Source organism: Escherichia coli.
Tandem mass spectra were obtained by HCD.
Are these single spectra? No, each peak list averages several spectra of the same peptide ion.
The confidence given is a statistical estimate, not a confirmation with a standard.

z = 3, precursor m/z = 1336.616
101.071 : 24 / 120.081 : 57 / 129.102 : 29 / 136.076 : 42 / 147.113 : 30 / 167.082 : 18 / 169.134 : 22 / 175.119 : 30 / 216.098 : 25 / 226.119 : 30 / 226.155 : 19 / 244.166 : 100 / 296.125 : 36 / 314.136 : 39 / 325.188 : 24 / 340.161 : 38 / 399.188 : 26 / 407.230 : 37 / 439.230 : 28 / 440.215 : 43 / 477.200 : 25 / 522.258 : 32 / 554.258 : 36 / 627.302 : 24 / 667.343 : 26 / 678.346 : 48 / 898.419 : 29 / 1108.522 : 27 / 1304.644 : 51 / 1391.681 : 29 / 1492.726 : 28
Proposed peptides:
1) NPQVDIAEDNAFFPSEYSLSQYTSPVSDLDGVDYPK	90%
Mods: none | Molecular formula: C179H259N41O64 | Intensity explained: 91% | Backbone bonds with an ion: 13 of 35 | Protein's organism: Escherichia coli | Residues the ladder does not order: N1-Q3, A7-Y22, P25-V26, S27-D30, G31-V32
Explained peaks:
m/z 147.113: y1
m/z 244.166: y2
m/z 407.230: y3
m/z 522.258: y4
m/z 678.346: y6
m/z 1108.522: y10
m/z 1304.644: y12
m/z 1391.681: y13
m/z 1492.726: y14
m/z 340.161: b3
m/z 439.230: b4
m/z 554.258: b5
m/z 667.343: b6
m/z 129.102: y1-H2O
m/z 226.155: y2-H2O
m/z 216.098: SQ internal
m/z 226.119: PQ internal
m/z 296.125: PSE-H2O internal
m/z 314.136: PSE internal
m/z 325.188: PQV internal
m/z 399.188: PVSD internal
m/z 440.215: PQVD internal
m/z 477.200: PSEY internal
m/z 627.302: PVSDLD internal
m/z 101.071: immonium Q
m/z 120.081: immonium F
m/z 136.076: immonium Y